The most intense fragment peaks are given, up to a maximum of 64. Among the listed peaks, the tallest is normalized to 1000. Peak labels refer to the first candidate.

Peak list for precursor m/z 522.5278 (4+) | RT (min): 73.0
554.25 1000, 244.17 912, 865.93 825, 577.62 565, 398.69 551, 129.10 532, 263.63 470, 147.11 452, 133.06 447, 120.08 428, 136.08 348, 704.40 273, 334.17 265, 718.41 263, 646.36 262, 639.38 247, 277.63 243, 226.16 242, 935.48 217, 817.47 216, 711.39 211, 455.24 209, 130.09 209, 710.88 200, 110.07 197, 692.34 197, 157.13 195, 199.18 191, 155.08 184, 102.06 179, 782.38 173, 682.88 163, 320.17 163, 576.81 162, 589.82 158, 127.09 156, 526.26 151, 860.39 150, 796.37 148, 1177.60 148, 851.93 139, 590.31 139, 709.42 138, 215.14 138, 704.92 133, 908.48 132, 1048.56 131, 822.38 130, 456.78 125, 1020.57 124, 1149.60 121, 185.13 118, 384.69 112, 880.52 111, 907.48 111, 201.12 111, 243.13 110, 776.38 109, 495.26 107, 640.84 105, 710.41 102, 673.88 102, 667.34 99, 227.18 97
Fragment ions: 147.11 [y1], 244.17 [y2], 589.82 [y9^2], 646.36 [y10^2], 710.88 [y11^2], 554.25 [b4], 277.63 [b4^2], 667.34 [b5], 334.17 [b5^2], 796.37 [b6], 398.69 [b6^2], 455.24 [b7^2], 865.93 [b13^2], 577.62 [b13^3], 129.10 [y1-18], 130.09 [y1-17], 226.16 [y2-18], 215.14 [internal-LE-28], 243.13 [internal-LE], 102.06 [imm E], 110.07 [imm H], 120.08 [imm F], 711.39 [y11^2 M+1]
Leading candidate: MREHLELFW[+31.9898]SRVNIPK
Chance of being right: 35%
Other candidates: something else (prob. 65%)
Precursor neutral mass: 2086.082 Da

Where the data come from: The sample under study is from Mus musculus. The sample: strain: C57BL/10J; extract: SDS lysate, MED FASP LysC and trypsin digest. The proteins had been digested by trypsin. Which instrument and fragmentation? Q Exactive HF and HCD.